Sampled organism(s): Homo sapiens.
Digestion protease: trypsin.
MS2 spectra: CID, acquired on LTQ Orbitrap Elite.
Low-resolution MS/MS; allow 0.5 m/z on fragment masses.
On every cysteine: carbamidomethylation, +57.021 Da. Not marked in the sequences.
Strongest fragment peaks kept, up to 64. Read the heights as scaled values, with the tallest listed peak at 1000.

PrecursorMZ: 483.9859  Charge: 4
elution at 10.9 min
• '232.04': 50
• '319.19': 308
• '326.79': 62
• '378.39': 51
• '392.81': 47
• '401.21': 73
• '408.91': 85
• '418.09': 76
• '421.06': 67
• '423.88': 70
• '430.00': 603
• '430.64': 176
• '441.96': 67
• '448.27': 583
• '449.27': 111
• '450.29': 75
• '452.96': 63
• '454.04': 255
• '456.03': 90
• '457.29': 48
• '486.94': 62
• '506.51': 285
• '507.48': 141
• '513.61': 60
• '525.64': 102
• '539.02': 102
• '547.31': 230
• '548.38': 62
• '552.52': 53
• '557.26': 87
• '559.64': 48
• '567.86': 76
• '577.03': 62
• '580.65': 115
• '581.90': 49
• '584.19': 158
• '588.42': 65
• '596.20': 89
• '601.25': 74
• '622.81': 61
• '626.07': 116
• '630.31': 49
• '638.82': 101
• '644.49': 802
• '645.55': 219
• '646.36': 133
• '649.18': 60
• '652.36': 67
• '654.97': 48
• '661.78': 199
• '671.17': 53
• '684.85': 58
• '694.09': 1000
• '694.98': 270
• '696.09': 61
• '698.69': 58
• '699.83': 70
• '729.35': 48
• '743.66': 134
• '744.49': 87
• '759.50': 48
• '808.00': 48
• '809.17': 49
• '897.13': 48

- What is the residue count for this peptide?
  16 residues in total.

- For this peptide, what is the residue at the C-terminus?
  The residue is arginine (R).

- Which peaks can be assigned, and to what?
  694.09 (b11++); 644.49 (b10++); 430.00 (b10+++); 448.27 (y4+); 319.19 (y3+); 506.51 (b8++); 547.31 (y5+); 430.64 (y11+++); 743.66 (b12++); 646.36 (y6+); 449.27 (y4+ M+1); 539.02 (b13+++); 401.21 (b3+); 548.38 (y5+ M+1); 808.00 (b13++)

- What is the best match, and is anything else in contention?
  RPM(ox)KDETHFEVVESGR
Estimated confidence: 0.99

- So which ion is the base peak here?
  The ion b11++ accounts for m/z 694.09: the first 11 residues (RPMKDETHFEV), charge 2+.

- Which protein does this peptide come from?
  von Willebrand factor (VWF, P04275), residues 945 to 960.